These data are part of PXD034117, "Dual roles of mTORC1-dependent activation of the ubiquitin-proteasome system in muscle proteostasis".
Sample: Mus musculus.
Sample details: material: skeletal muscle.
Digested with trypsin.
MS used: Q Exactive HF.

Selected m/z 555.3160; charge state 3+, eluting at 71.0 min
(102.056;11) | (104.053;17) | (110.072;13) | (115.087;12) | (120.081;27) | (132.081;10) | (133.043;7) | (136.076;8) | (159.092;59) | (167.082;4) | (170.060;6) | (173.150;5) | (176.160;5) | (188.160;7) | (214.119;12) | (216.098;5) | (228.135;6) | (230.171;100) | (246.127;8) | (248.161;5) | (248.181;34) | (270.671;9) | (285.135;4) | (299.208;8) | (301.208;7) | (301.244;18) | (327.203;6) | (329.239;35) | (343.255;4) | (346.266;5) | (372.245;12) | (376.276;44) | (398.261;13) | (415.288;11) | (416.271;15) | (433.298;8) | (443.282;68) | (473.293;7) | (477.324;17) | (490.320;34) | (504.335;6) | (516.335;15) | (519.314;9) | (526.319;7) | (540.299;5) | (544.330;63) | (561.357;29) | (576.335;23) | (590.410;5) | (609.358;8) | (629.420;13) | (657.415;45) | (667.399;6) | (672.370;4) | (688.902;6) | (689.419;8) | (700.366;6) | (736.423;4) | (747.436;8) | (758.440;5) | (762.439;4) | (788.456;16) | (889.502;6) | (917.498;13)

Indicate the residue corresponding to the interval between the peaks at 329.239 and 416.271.
The two peaks differ by 87.032; this matches serine (S), residue mass 87.032.

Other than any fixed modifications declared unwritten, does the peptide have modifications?
Yes, it has a TMT 6/10/11-plex tag on the N-terminus and a TMT 6/10/11-plex tag on K10.

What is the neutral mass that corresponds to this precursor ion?
1662.926 Da. Working: subtract the proton mass 1.00728 from the m/z, then multiply by 3.

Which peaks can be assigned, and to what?
102.056	imm. E
104.053	imm. M
159.092	imm. W
216.098	int SQ
230.171	cleaved tag
301.244	a(1)
329.239	b(1)
376.276	y(1)
398.261	b(2)-H2O
416.271	b(2)
473.293	y(2)-NH3
490.320	y(2)
516.335	a(3)
526.319	b(3)-H2O
544.330	b(3)
561.357	y(3)
629.420	a(4)
657.415	b(4)
747.436	y(4)
788.456	b(5)
889.502	a(6)
917.498	b(6)

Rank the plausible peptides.
1. (tmt)-VSQLMEWANK(tmt) - 99%

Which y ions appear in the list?
y1, y2, y3 and y4.

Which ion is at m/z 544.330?
Peak m/z 544.330 -> b(3): the first 3 residues (VSQ), charge 1+.